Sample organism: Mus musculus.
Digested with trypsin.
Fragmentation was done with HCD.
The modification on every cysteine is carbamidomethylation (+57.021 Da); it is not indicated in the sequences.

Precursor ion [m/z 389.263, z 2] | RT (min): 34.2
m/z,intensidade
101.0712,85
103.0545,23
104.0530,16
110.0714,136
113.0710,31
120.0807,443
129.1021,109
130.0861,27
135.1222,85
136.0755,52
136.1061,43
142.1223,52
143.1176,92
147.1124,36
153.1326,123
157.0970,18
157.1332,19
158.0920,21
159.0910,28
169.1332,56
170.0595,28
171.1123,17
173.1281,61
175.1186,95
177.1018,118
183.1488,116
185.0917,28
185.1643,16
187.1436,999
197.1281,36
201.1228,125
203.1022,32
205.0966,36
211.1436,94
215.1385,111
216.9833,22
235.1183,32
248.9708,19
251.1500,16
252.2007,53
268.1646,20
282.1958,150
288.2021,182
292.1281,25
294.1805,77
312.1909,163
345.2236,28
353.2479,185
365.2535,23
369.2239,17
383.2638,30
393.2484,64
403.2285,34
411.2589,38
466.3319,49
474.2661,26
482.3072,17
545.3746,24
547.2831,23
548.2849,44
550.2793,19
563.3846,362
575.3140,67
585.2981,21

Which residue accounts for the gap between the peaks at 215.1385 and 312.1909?
Observed 97.0524, residue mass 97.0528, matched to proline (P).

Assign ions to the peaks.
153.13 [y1 +K(+6)], 252.20 [y2 +V], 353.25 [y3 +T], 466.33 [y4 +I], 563.38 [y5 +P], 282.20 [y5++], 215.14 [b2 +TI], 312.19 [b3 +P], 135.12 [y1-H2O], 136.11 [y1-NH3], 545.37 [y5-H2O], 197.13 [b2-H2O], 294.18 [b3-H2O], 187.14 [a2], 173.13 [internal TV-CO], 183.15 [internal IP-CO], 201.12 [internal TV], 211.14 [internal IP], 411.26 [internal PITV]

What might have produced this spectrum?
TIPITVK(+6)
Conf.: high